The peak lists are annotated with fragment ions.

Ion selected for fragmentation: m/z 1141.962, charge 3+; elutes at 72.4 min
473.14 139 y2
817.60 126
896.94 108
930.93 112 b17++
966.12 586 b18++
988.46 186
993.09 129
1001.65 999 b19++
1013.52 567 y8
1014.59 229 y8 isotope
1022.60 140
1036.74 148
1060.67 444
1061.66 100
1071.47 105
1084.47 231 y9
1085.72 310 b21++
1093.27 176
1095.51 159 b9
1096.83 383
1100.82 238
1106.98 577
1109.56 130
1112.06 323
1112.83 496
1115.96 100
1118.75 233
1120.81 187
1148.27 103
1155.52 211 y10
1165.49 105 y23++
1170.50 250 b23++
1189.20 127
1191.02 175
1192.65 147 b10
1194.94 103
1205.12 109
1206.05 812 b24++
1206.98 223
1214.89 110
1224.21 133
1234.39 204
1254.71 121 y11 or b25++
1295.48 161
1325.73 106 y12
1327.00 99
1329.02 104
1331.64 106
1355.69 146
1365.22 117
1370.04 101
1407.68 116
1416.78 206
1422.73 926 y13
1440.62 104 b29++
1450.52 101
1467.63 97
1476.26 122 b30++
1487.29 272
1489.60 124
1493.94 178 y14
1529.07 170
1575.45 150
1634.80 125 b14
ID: (tmt)-ALQRPSAAAPQAENGPAAAPAVAAPAATEAPK(tmt)
Probability: 0.90
Chemical formula: C144[13C]8H249N41[15N]2O46 | Monoisotopic mass: 3422.8676 Da | Intensity explained: 46% | Backbone bonds with an ion: 13 of 31 | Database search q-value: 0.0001 | Protein match: Spliceosome associated factor 3, U4/U6 recycling protein (SART3, Q15020) | Protein positions: 919-950 | Organism: Homo sapiens

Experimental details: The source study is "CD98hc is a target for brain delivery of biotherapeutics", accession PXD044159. The biological material was derived from Homo sapiens. Protease used: trypsin. Acquisition: CID on Orbitrap Fusion. The fragment scans are low resolution (about ±0.5 m/z).